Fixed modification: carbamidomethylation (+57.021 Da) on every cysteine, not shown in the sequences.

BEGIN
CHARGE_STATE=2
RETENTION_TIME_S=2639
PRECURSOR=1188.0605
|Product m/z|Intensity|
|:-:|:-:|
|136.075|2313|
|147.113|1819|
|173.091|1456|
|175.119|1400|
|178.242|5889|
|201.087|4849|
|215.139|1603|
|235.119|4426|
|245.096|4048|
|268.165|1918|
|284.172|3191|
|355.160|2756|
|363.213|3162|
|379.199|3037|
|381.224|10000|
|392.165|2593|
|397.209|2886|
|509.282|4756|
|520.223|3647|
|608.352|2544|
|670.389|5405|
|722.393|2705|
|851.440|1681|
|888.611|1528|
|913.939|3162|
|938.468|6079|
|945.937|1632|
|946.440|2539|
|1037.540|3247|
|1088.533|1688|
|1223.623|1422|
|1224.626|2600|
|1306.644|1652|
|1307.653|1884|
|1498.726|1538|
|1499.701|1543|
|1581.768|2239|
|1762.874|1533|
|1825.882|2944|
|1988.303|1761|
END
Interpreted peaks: 147.11 (y1 +K); 284.17 (y2 +H); 381.22 (y3 +P); 509.28 (y5 +GA); 608.35 (y6 +V); 722.39 (y7 +N); 851.44 (y8 +E); 938.47 (y9 +S); 1037.54 (y10 +V); 1223.62 (y11 +W); 1498.73 (y13 +QM(ox)); 201.09 (b2 +EA); 363.21 (y3-18); 397.21 (b4-18); 173.09 (a2); 215.14 (int. LT); 235.12 (int. PH); 245.10 (int. PM(ox)); 392.17 (int. PM(ox)F); 520.22 (int. PM(ox)FQ)
Suggested sequence: EALTAPM(ox)FQM(ox)WVSENVGAPHK 99%
Formula: C105H159N27O32S2 | Mass error: -0.9 ppm

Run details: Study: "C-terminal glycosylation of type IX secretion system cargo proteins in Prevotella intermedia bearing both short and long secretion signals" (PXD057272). The biological material was derived from Prevotella intermedia ATCC 25611 = DSM 20706. Proteins were digested with trypsin. Instrument used: Orbitrap Fusion Lumos.